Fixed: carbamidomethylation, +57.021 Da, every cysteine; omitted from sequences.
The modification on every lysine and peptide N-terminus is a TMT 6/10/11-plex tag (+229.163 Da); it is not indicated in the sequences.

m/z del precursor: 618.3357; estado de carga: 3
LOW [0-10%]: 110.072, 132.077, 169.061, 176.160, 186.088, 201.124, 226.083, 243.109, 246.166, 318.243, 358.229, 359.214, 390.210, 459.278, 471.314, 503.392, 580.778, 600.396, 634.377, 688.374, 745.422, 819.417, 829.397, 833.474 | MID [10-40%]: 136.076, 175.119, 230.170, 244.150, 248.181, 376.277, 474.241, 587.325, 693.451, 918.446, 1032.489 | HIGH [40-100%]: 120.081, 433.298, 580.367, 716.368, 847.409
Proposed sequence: EDIEMANQLFGK
Certainty: secure, 99%
Could also be: none
Chemical formula: C76[13C]8H135N17[15N]2O25S; Matched intensity: 78%; Cleavages seen: 11 of 11; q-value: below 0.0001; Protein match: GEO07594p1 (mRpS17, Q9W199); Species: Drosophila melanogaster
Labelled peaks: 716.368 -> b4, 580.367 -> y3, 120.081 -> imm(F), 433.298 -> y2, 847.409 -> b5, 230.170 -> cleaved tag, 474.241 -> b2, 376.277 -> y1, 918.446 -> b6, 587.325 -> b3, 693.451 -> y4, 1032.489 -> b7, 688.374 -> a4, 186.088 -> internal-AN, 243.109 -> internal-NQ, 829.397 -> b5-H2O, 359.214 -> b1, 819.417 -> a5

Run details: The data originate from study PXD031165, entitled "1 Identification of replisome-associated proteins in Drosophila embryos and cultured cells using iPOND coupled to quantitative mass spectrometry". Species sampled: Drosophila melanogaster. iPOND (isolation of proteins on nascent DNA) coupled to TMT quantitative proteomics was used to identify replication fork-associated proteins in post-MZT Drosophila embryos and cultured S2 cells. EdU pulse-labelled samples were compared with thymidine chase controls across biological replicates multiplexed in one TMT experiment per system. Sample details: extract: iPOND streptavidin pull-down of EdU-labelled nascent chromatin; multiplexed conditions: EdU pulse and thymidine chase replicates. The protein sample was treated with trypsin for digestion. The experiment used HCD for fragmentation.